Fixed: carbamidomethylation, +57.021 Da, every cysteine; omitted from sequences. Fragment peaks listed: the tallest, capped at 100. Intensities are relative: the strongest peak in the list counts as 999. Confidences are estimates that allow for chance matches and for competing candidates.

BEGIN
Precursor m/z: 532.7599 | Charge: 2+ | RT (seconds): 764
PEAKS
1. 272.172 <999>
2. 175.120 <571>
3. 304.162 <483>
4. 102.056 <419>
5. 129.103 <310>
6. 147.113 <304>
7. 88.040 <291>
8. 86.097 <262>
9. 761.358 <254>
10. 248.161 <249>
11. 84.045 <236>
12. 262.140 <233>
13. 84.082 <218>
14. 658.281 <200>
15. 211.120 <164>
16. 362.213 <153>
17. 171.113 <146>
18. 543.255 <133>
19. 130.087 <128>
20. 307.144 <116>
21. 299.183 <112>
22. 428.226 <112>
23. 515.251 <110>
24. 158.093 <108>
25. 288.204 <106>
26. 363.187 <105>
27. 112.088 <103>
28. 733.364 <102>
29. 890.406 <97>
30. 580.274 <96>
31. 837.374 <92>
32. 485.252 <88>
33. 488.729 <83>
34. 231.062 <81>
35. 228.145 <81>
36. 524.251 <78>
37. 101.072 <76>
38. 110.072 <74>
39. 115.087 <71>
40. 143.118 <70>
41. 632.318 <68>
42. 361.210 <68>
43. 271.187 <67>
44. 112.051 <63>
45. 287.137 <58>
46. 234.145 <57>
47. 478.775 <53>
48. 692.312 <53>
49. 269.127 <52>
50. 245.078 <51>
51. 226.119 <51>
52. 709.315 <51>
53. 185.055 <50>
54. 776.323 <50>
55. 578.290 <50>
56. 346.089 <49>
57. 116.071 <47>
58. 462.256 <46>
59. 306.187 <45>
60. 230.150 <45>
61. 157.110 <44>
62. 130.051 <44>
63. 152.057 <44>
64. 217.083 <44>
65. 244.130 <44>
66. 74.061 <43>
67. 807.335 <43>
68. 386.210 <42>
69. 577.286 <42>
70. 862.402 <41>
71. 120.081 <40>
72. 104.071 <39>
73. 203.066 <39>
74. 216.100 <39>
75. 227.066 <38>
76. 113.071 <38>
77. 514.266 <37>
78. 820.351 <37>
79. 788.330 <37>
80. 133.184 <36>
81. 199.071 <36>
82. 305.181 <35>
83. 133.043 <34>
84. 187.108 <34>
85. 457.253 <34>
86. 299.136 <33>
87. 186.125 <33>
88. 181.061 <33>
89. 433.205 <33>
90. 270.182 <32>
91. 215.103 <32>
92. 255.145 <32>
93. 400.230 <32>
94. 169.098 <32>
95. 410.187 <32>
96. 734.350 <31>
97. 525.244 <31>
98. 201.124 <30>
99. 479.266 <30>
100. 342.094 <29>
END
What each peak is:
mz,ion
175.12,y1 +R
304.16,y2 +E
433.21,y3 +E
580.27,y4 +F
709.32,y5 +E
837.37,y6 +Q
228.15,b2 +AR
485.25,b4 +QE
632.32,b5 +F
761.36,b6 +E
890.41,b7 +E
157.11,y1-18
158.09,y1-17
287.14,y2-17
820.35,y6-17
410.19,y6-18^2+
488.73,y7-17^2+
211.12,b2-17
457.25,a4
733.36,a6
862.40,a7
524.25,p-17^2+
84.05,E-18 immonium
101.07,Q immonium
102.06,E immonium
112.09,R-17 immonium
120.08,F immonium
Interpretation: ARQEFEER
Confidence: 0.99
Competing matches: none close
Mods: none
Calculated monoisotopic mass: 1063.5047 Da
Error: +0.5 ppm
Source protein: Structural maintenance of chromosomes protein 1A (SMC1A, Q14683)
Residues: 346-353
Likely co-fragmented peptide: RAAEDDEDDDVDTK, charge 3, m/z 531.89; its peaks: y1 147.11, y2 248.16, b3 299.18, y3 363.19, b4 428.23, y4 462.26, b5 543.26, y5 577.29, b6 658.28, y6 692.31, y7 807.34

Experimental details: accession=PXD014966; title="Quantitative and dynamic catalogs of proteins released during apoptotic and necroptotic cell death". The sample was prepared from Homo sapiens. Sample conditions: time: 1 h; method: label-free. Digestion of the proteins employed trypsin. Fragmentation by HCD.